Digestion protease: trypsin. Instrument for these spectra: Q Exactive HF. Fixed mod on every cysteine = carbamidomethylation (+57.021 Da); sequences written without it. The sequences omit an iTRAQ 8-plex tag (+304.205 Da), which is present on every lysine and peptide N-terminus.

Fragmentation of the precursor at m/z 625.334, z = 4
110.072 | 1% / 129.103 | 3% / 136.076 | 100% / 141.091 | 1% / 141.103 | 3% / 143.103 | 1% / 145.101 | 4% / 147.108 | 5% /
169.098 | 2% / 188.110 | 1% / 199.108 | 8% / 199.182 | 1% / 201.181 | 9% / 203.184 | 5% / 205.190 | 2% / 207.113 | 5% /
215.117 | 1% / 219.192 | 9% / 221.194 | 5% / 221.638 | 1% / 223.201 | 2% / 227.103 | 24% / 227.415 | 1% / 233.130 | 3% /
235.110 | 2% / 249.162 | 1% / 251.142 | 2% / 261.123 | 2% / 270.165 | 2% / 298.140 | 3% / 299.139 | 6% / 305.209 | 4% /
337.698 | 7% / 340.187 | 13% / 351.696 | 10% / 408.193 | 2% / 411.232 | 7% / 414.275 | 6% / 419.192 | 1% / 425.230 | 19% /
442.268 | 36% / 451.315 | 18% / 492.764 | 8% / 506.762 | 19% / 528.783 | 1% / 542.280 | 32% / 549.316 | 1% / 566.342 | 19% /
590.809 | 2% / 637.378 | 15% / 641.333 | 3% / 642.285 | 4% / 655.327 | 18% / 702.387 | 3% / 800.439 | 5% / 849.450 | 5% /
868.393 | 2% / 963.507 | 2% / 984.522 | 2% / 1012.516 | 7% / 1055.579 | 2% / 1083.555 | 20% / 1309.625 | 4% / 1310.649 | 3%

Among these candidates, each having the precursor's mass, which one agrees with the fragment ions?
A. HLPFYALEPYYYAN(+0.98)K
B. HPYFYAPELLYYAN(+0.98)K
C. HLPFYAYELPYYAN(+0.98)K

B

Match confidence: confident
Identified fragments: 451.315 y1; 566.342 y2; 637.378 y3; 800.439 y4; 963.507 y5; 442.268 b1; 221.638 b1++; 270.165 b2++; 702.387 b3; 351.696 b3++; 849.450 b4; 425.230 b4++; 1012.516 b5; 506.762 b5++; 1083.555 b6; 542.280 b6++; 590.809 b7++; 655.327 b8++; 549.316 y2-NH3; 414.275 a1; 984.522 a5; 141.103 int AP-CO; 169.098 int AP; 199.108 int PE-CO; 227.103 int PE; 233.130 int PY-CO; 261.123 int PY; 298.140 int APE; 340.187 int PEL; 408.193 int PYF; 642.285 int PYFYA; 110.072 Imm-H; 136.076 Imm-Y; 305.209 whole tag